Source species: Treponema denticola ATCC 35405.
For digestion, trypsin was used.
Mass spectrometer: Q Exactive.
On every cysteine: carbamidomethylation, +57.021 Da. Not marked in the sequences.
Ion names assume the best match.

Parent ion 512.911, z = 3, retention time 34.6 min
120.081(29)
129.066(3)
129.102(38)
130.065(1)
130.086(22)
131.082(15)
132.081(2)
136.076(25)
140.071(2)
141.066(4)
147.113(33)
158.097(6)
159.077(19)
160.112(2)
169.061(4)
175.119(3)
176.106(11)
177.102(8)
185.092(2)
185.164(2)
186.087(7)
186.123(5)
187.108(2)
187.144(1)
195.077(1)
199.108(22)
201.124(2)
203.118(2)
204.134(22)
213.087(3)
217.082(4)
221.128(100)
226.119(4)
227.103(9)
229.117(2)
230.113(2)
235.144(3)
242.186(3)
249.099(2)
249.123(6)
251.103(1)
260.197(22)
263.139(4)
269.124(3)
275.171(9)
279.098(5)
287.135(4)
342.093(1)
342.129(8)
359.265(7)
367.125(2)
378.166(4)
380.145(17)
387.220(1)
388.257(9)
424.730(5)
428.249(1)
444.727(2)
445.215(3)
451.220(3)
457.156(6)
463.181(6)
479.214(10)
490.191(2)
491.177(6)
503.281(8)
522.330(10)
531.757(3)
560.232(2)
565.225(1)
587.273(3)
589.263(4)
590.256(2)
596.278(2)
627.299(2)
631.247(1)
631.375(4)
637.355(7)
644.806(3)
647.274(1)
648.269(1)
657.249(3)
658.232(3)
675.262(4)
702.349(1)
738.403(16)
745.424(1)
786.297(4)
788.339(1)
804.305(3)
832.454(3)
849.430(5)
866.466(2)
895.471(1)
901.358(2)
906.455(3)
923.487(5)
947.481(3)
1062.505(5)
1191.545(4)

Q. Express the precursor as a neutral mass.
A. The neutral mass is 1535.711 Da, from (m/z − 1.00728) × 3.

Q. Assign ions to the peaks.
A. y1 147.11, y2 204.13, y3 275.17, y4 388.26, y5 503.28, y6 631.38, y7 745.42, y8 832.45, y9 947.48, y10 1062.51, y10(2+) 531.76, y11 1191.55, y11(2+) 596.28, y12(2+) 644.81, b2 249.12, y1-H2O 129.10, y1-NH3 130.09, y2-H2O 186.12, y2-NH3 187.11, y11-H2O(2+) 587.27, a2 221.13, int PED 342.13, int KDLA 428.25, int PEDD 457.16, int PEDDSN 658.23, Imm-F 120.08

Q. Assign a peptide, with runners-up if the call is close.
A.
* TFPEDDSNKDLAGK, 0.99

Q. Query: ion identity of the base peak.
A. The m/z 221.128 peak is a2, meaning the first 2 residues (TF), charge 1+, minus CO.

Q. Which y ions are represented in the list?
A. y1, y2, y3, y4, y5, y6, y7, y8, y9, y10, y11 and y12.